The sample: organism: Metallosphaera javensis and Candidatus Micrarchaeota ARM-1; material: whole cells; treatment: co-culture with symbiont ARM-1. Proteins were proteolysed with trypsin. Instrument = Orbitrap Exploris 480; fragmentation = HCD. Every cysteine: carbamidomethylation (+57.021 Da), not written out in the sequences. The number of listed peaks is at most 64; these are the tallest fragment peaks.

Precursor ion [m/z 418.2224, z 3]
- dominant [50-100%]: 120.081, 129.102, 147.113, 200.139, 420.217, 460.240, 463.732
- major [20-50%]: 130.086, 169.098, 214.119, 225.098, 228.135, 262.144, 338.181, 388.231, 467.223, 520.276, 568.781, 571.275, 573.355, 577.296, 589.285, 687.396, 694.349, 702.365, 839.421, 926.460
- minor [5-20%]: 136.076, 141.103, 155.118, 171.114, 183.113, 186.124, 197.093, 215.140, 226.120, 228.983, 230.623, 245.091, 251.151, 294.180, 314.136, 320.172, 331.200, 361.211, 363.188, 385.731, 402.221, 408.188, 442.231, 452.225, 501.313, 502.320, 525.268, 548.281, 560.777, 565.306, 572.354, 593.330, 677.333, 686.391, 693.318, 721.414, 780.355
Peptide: VNISHLEPTDK (prob. 99%)
PTMs: none; Chemical formula: C54H89N15O19; Calculated mass: 1251.6459 Da; Explained intensity: 67%; Backbone bonds with an ion: 10 of 10; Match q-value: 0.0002; Observed mass: 1251.645 Da; Residues the ladder does not order: none
Interpreted peaks:
mz,ion
129.102,y1-H2O
130.086,y1-NH3
147.113,y1
186.124,a2
197.093,b2-NH3
200.139,NI-CO internal
214.119,b2
225.098,SH internal
228.135,NI internal
230.623,y4++
251.151,HL internal
262.144,y2
314.136,PTD internal
320.172,ISH-H2O internal
338.181,ISH internal
363.188,y3
420.217,y7++
442.231,y4-H2O
452.225,NISH internal
460.240,y4
463.732,y8++
467.223,SHLE internal
520.276,y9++
568.781,y10-NH3++
571.275,y5-H2O
577.296,y10++
589.285,y5
702.365,y6
839.421,y7
926.460,y8